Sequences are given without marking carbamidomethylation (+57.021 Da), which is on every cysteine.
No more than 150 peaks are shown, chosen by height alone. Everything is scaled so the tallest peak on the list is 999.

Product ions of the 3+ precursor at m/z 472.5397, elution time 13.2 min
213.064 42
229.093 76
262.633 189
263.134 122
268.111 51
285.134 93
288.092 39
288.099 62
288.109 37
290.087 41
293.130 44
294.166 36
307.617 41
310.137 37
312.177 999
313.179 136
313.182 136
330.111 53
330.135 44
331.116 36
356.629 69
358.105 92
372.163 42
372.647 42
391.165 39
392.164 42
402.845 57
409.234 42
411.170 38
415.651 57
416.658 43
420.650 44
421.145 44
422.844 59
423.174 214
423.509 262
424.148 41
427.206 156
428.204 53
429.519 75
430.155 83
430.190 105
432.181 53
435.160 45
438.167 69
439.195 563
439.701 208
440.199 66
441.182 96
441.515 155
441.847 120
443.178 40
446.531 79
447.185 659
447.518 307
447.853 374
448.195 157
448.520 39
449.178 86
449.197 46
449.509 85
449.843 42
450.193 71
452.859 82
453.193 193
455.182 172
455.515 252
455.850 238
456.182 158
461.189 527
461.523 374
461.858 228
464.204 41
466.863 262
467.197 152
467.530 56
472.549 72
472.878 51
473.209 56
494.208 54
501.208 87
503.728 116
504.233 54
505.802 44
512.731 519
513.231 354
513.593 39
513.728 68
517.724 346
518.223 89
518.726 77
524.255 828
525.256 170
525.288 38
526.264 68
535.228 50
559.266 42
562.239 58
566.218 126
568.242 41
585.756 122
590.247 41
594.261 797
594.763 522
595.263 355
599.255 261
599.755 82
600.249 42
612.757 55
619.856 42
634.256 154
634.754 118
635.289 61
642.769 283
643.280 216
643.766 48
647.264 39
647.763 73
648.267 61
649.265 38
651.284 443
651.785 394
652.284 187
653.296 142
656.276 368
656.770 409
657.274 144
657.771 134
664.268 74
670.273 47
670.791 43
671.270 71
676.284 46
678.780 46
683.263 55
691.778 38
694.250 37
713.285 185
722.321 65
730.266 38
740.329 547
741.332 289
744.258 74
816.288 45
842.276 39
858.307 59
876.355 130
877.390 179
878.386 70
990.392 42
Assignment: NNYFHSEPDHR (prob. 0.99)
Precursor error: -2.9 ppm; Share of listed intensity explained: 49%; Bond coverage: 9 of 10; Source protein: Valine--tRNA ligase (valS, A0ABY0LK56); Residues: 23-33; Neutral mass: 1414.597 Da
Fragment ions:
b2+ 229.093
y4++ 262.633
y4++ M+1 263.134
internal-FH 285.134
y2-H2O+ 294.166
y2+ 312.177
y2+ M+1 313.179
y2+ M+1 313.182
b5-NH3++ 330.135
internal-FHS 372.163
b3+ 392.164
y3+ 427.206
y7-H2O++ 430.190
b7-NH3++ 438.167
y7++ 439.195
y7++ M+1 439.701
y7++ M+2 440.199
internal-YFH 448.195
internal-YFH M+1 449.197
precursor-NH3+++ 466.863
precursor-NH3+++ M+1 467.197
precursor-NH3+++ M+2 467.530
internal-FHSE 501.208
y8-H2O++ 503.728
y8-H2O++ M+1 504.233
y8++ 512.731
y8++ M+1 513.231
y4+ 524.255
y4+ M+1 525.256
y4+ M+2 526.264
internal-YFHS 535.228
internal-NYFH 562.239
y9-NH3++ 585.756
y9++ 594.261
y9++ M+1 594.763
y9++ M+2 595.263
y5-H2O+ 635.289
y10-NH3++ 642.769
y10++ 651.284
y10++ M+1 651.785
y10++ M+2 652.284
y5+ 653.296
b5+ 676.284
y6-H2O+ 722.321
y6+ 740.329
y6+ M+1 741.332
y7+ 877.390
y7+ M+1 878.386

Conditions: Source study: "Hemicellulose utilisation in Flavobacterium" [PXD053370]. Sample source (organism): Flavobacterium sp. F52. Experimental condition: material: whole cells; medium: minimal A medium with glucose. Cleaved with trypsin. Instrument: Orbitrap Fusion.